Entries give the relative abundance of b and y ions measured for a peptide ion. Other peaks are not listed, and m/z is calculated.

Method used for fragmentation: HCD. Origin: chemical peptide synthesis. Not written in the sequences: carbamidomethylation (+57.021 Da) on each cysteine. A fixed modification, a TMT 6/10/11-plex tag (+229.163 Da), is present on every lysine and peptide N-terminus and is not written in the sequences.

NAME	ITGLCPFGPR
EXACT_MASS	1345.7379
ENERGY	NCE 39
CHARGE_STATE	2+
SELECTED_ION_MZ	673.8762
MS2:
(175.119 0.21) y1
(272.172 0.13) y2
(329.193 0.20) y3
(343.254 0.69) b1
(444.302 0.22) b2
(476.262 0.03) y4
(501.323 0.34) b3
(573.314 0.44) y5
(614.407 0.73) b4
(733.345 0.15) y6
(774.438 1.00) b5
(846.429 0.09) y7
(903.451 0.28) y8
(1004.498 0.98) y9
(1018.559 0.22) b7
(1075.581 0.14) b8
END

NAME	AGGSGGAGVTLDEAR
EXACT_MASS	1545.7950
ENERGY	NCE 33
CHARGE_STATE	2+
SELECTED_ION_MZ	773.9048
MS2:
(175.119 0.38) y1
(246.156 0.71) y2
(301.207 0.33) b1
(358.229 0.10) b2
(375.199 1.00) y3
(415.250 0.10) b3
(490.226 0.05) y4
(502.282 0.14) b4
(559.304 0.10) b5
(616.325 0.14) b6
(687.362 0.24) b7
(704.357 0.05) y6
(744.384 0.38) b8
(843.452 0.38) b9
(860.447 0.10) y8
(931.484 0.05) y9
(944.500 0.24) b10
(1045.527 0.10) y11
(1057.584 0.10) b11
(1132.559 0.10) y12
(1172.611 0.67) b12
(1189.581 0.10) y13
(1246.602 0.43) y14
(1301.653 0.29) b13
END

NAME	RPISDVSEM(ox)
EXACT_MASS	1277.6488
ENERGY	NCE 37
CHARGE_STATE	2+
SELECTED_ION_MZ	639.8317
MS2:
(166.053 0.27) y1
(295.096 0.02) y2
(342.224 0.02) b4++
(382.128 0.02) y3
(386.271 0.10) b1
(399.737 1.00) b5++
(449.271 0.11) b6++
(492.787 0.24) b7++
(557.309 0.35) b8++
(596.408 0.01) b3
(683.440 0.01) b4
(798.467 0.39) b5
(897.536 0.07) b6
(984.568 0.09) b7
(1113.610 0.06) b8
END

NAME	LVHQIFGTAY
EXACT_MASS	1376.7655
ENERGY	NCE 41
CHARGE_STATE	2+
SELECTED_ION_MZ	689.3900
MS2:
(182.081 0.11) y1
(253.118 0.06) y2
(343.254 0.34) b1
(410.766 0.15) b5++
(442.323 0.77) b2
(579.382 1.00) b3
(707.440 0.26) b4
(820.524 0.05) b5
END

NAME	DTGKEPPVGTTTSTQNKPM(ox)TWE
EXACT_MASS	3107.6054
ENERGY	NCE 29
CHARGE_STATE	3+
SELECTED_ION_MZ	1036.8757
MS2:
(334.140 0.01) y2
(345.197 0.04) b1
(430.766 0.01) b4++
(495.287 0.17) b5++
(543.813 0.05) b6++
(592.340 0.01) b7++
(641.874 0.08) b8++
(670.385 0.04) b9++
(679.276 0.07) y5
(720.909 0.04) b10++
(771.432 0.05) b11++
(821.956 0.04) b12++
(860.524 0.01) b4
(865.472 0.03) b13++
(915.996 0.03) b14++
(980.025 0.04) b15++
(989.567 0.08) b5
(1036.533 1.00) y6
(1060.530 0.03) y17++
(1150.576 0.02) y7
(1215.676 0.12) b17++
(1278.635 0.01) y8
END

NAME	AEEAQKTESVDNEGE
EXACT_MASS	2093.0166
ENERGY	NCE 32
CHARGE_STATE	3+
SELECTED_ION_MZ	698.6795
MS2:
(148.060 0.33) y1
(205.082 0.40) y2
(301.207 0.04) b1
(334.124 0.04) y3
(430.250 0.05) b2
(558.327 0.65) b6++
(559.292 0.14) b3
(563.194 0.03) y5
(608.851 0.29) b7++
(630.330 0.11) b4
(673.372 0.87) b8++
(716.888 0.81) b9++
(758.388 0.10) b5
(766.422 0.55) b10++
(823.935 1.00) b11++
(880.957 0.82) b12++
(945.478 0.70) b13++
(973.989 0.29) b14++
END